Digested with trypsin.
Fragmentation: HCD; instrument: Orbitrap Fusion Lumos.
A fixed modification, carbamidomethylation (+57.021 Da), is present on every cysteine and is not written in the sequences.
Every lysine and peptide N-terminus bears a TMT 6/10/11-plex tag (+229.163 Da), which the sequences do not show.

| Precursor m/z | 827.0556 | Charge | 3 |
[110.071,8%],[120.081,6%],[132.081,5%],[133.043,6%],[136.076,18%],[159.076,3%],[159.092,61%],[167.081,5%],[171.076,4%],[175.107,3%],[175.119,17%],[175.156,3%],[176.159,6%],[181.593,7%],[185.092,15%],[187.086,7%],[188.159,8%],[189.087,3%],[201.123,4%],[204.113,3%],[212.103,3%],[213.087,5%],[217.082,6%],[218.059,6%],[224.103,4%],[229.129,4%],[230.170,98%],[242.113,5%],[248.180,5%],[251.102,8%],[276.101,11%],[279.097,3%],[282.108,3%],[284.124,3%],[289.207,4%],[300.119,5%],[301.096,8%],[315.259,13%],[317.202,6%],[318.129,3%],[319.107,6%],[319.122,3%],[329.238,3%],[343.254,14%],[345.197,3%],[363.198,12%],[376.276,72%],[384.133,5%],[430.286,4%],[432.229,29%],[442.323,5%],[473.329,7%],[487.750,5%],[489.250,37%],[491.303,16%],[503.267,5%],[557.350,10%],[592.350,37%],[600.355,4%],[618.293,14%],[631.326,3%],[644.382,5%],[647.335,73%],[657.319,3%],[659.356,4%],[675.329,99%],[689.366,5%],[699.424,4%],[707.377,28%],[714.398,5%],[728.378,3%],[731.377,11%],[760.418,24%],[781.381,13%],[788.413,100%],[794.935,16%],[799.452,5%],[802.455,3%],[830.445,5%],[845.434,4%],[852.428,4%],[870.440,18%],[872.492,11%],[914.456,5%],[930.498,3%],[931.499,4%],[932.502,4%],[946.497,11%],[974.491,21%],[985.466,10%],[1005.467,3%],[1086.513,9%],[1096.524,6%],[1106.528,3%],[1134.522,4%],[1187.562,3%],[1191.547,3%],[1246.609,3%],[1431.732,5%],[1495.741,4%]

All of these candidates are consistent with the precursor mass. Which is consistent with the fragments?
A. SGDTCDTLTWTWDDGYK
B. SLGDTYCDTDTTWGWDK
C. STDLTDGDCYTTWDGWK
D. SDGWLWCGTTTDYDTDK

Pick D, SDGWLWCGTTTDYDTDK.

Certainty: secure
Fragment annotation: y1 +K at 376.276; y2 +D at 491.303; y3 +T at 592.350; y4 +D at 707.377; y5 +Y at 870.440; y6 +D at 985.466; y7 +T at 1086.513; y8 +T at 1187.562; b1 +S at 317.202; b2 +D at 432.229; b3 +G at 489.250; b4 +W at 675.329; b5 +L at 788.413; b6 +W at 974.491; b7 +C at 1134.522; b8 +G at 1191.547; y4-H2O at 689.366; y5-H2O at 852.428; b4-H2O at 657.319; a1 at 289.207; a4 at 647.335; a5 at 760.418; a6 at 946.497; a7 at 1106.528; internal GT at 159.076; internal TD-CO at 189.087; internal TD at 217.082; internal CG at 218.059; internal DY-CO at 251.102; internal DY at 279.097; internal TTD-H2O at 300.119; internal CGT-H2O at 301.096; internal TTD at 318.129; internal CGT at 319.107; immonium C(cam) at 133.043; immonium Y at 136.076; immonium W at 159.092; intact tag at 230.170
Probable second peptide in the scan: LVDSLDVGFDTSR [z=2] - y1 at 175.119; y3 at 363.198; b2 at 442.323; b3 at 557.350; b4 at 644.382; y7 at 781.381; b6 at 872.492; y10 at 1096.524